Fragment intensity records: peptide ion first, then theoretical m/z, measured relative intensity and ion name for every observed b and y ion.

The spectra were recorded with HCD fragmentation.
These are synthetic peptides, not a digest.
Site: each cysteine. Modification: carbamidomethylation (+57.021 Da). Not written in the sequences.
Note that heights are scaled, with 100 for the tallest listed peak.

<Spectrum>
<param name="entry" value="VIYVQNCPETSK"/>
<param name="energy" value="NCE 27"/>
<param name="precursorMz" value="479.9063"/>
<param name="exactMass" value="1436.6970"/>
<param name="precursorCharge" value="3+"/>
<masses>147.113 213.160 281.148 335.193 376.223 475.292 561.288 603.350 717.393</masses>
<heights>39 100 24 14 74 36 62 29 13</heights>
<ann>"y1+" "b2+" "y5++" "y3+" "b3+" "b4+" "y5+" "b5+" "b6+"</ann>
</Spectrum>

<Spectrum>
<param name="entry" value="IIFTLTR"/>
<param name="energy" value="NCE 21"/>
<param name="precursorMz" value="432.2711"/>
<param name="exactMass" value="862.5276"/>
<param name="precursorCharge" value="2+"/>
<masses>175.119 227.175 276.167 319.187 374.244 375.729 389.251 475.292 490.298 588.376 637.367 750.451</masses>
<heights>1 30 2 4 1 1 4 1 11 1 100 8</heights>
<ann>"y1+" "b2+" "y2+" "y5++" "b3+" "y6++" "y3+" "b4+" "y4+" "b5+" "y5+" "y6+"</ann>
</Spectrum>

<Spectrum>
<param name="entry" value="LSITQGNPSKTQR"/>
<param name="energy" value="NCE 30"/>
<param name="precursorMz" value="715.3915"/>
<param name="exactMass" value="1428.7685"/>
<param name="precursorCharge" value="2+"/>
<masses>175.119 201.123 303.178 314.207 404.225 415.255 508.268 532.320 543.314 558.791 600.335 615.333 619.352 658.849 714.378 716.405 830.448 887.469 1015.528 1116.576 1229.660</masses>
<heights>12 19 7 7 20 19 16 3 9 74 3 44 4 38 9 100 22 88 43 55 8</heights>
<ann>"y1+" "b2+" "y2+" "b3+" "y3+" "b4+" "y9++" "y4+" "b5+" "y10++" "b6+" "y11++" "y5+" "y12++" "b7+" "y6+" "y7+" "y8+" "y9+" "y10+" "y11+"</ann>
</Spectrum>

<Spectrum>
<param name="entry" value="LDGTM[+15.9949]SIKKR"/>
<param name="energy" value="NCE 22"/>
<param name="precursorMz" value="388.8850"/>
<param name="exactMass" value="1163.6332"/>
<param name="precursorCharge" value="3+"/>
<masses>175.119 229.118 303.214 389.734 431.309 440.258 468.768 526.282 631.425</masses>
<heights>2 12 1 2 1 3 68 100 1</heights>
<ann>"y1+" "b2+" "y2+" "y6++" "y3+" "y7++" "y8++" "y9++" "y5+"</ann>
</Spectrum>

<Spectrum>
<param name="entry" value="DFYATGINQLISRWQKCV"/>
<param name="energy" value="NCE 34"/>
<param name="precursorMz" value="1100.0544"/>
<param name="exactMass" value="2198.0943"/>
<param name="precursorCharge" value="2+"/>
<masses>263.103 278.117 406.212 426.166 497.203 534.270 598.251 655.272 716.380 720.350 768.356 772.922 801.433 851.956 876.451 882.399 887.475 897.452 963.483 969.007 1010.458 1041.515 1042.541 1076.567 1123.542 1189.651 1236.626 1317.710 1431.753 1479.759 1544.837 1601.858</masses>
<heights>77 44 66 100 44 10 21 36 12 9 16 8 25 36 22 2 29 3 77 18 9 23 16 48 7 26 2 18 34 5 4 7</heights>
<ann>"b2+" "y2+" "y3+" "b3+" "b4+" "y4+" "b5+" "b6+" "y11++" "y5+" "b7+" "y12++" "y13++" "y14++" "y6+" "b8+" "y15++" "b15++" "y7+" "y16++" "b9+" "b17++" "y17++" "y8+" "b10+" "y9+" "b11+" "y10+" "y11+" "b13+" "y12+" "y13+"</ann>
</Spectrum>

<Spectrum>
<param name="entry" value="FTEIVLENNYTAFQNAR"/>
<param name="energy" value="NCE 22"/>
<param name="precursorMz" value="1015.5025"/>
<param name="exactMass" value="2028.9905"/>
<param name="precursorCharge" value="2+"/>
<masses>175.119 246.156 360.199 378.166 488.258 491.250 590.318 635.326 703.403 706.363 807.411 832.445 970.474 1084.517 1198.560 1327.603 1440.687 1539.755</masses>
<heights>30 39 42 55 70 57 77 53 26 28 89 45 27 39 92 100 90 56</heights>
<ann>"y1+" "y2+" "y3+" "b3+" "y4+" "b4+" "b5+" "y5+" "b6+" "y6+" "y7+" "b7+" "y8+" "y9+" "y10+" "y11+" "y12+" "y13+"</ann>
</Spectrum>

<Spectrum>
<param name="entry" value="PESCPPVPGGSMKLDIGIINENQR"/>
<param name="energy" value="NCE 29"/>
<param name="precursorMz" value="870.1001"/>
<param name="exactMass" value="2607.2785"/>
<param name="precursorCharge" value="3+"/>
<masses>175.119 227.103 303.178 314.135 417.220 474.165 546.263 571.218 660.306 668.271 706.896 719.347 767.339 773.390 776.860 844.443 861.913 872.954 886.474 918.455 921.481 943.496 971.015 1019.541 1056.580 1065.467 1068.068 1148.083 1171.607 1191.599 1196.507 1256.120 1284.691 1412.786 1543.826 1744.901 1841.954</masses>
<heights>5 30 1 19 6 32 3 6 15 2 3 2 28 19 6 2 2 2 10 1 75 42 3 14 26 1 100 4 22 11 2 3 15 4 2 1 6</heights>
<ann>"y1+" "b2+" "y2+" "b3+" "y3+" "b4+" "y4+" "b5+" "y5+" "b6+" "y12++" "b14++" "b7+" "y6+" "b15++" "y15++" "b17++" "y16++" "y7+" "b18++" "y17++" "y8+" "y18++" "y19++" "y9+" "b11+" "y20++" "y21++" "y10+" "y22++" "b12+" "y23++" "y11+" "y12+" "y13+" "y16+" "y17+"</ann>
</Spectrum>

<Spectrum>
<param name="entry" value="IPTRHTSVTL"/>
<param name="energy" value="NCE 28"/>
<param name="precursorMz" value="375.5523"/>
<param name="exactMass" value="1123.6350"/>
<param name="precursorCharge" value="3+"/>
<masses>132.102 211.144 233.150 353.703 397.219 446.754 497.277 506.283 605.352 706.399 793.432 892.500</masses>
<heights>100 8 23 19 73 34 25 7 7 4 20 11</heights>
<ann>"y1+" "b2+" "y2+" "b6++" "b7++" "b8++" "b9++" "y9++" "b5+" "b6+" "b7+" "b8+"</ann>
</Spectrum>

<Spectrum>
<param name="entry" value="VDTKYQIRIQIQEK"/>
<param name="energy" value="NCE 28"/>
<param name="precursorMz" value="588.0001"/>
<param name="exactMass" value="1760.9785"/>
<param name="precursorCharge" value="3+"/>
<masses>215.103 276.155 316.150 404.214 444.245 457.775 502.780 514.317 517.298 559.322 578.346 607.309 623.351 645.357 659.878 679.893 723.925 743.922 758.441 774.449 808.444 831.962 848.451 1027.626 1155.684 1318.748</masses>
<heights>21 9 4 3 2 3 2 4 24 2 16 3 7 2 100 7 27 6 2 51 7 34 1 1 1 1</heights>
<ann>"b2+" "y2+" "b3+" "y3+" "b4+" "y7++" "b8++" "y8++" "y4+" "b9++" "y9++" "b5+" "b10++" "y5+" "y10++" "b11++" "y11++" "b12++" "y6+" "y12++" "b13++" "y13++" "b7+" "y8+" "y9+" "y10+"</ann>
</Spectrum>

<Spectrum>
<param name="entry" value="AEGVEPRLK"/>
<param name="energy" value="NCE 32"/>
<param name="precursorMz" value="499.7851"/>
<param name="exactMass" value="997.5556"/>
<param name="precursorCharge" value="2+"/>
<masses>147.113 201.087 257.179 258.108 260.197 321.700 357.177 371.235 399.745 416.298 464.267 486.219 513.351 642.393 739.373 741.462 798.483 852.457 927.526</masses>
<heights>3 46 1 29 1 2 5 3 25 2 12 1 90 45 1 10 100 1 4</heights>
<ann>"y1+" "b2+" "y4++" "b3+" "y2+" "y5++" "b4+" "y6++" "y7++" "y3+" "y8++" "b5+" "y4+" "y5+" "b7+" "y6+" "y7+" "b8+" "y8+"</ann>
</Spectrum>

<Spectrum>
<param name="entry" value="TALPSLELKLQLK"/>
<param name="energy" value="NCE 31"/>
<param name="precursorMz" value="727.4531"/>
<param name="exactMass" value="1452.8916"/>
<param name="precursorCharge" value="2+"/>
<masses>147.113 173.092 260.197 286.176 388.255 492.826 501.340 536.342 583.345 584.869 629.434 641.411 676.929 742.519 825.472 871.561 984.645 1066.651 1071.677 1168.730 1194.709 1281.814 1307.793</masses>
<heights>6 32 5 9 2 2 5 4 1 100 5 20 1 6 1 7 4 1 9 49 2 2 1</heights>
<ann>"y1+" "b2+" "y2+" "b3+" "y3+" "y8++" "y4+" "y9++" "b6+" "y10++" "y5+" "y11++" "y12++" "y6+" "b8+" "y7+" "y8+" "b10+" "y9+" "y10+" "b11+" "y11+" "b12+"</ann>
</Spectrum>